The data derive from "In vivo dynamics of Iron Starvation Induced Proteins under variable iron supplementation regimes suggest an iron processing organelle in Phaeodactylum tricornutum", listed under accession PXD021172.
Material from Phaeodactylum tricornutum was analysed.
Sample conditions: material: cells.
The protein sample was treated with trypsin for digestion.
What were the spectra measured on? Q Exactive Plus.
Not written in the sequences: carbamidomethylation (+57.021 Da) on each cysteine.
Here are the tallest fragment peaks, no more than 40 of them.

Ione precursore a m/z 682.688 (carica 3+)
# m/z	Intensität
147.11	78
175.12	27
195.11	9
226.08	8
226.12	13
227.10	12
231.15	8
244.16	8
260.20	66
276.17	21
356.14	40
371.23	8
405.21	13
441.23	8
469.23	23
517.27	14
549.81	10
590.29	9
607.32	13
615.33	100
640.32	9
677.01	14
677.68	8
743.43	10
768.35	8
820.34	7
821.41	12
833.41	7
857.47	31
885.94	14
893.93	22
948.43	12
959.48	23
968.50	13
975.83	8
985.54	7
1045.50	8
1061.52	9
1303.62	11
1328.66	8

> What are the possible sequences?
KFENAKDDLQNKPEEIK
Probability correct: 0.99

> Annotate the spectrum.
y1 (147.11) | internal PE (227.10) | y2 (260.20) | b2 (276.17) | internal PEE (356.14) | y3-18 (371.23) | b3 (405.21) | internal PEEI (469.23) | y9^2 (549.81) | b5 (590.29) | y10^2 (607.32) | y5 (615.33) | prec-17^3 (677.01) | y6 (743.43) | y14^2 (821.41) | b7 (833.41) | y7 (857.47) | y15^2 (885.94) | b15^2 (893.93) | b8 (948.43) | y16^2 (959.48) | y8-17 (968.50) | y8 (985.54) | b9 (1061.52) | b11 (1303.62) | y11 (1328.66)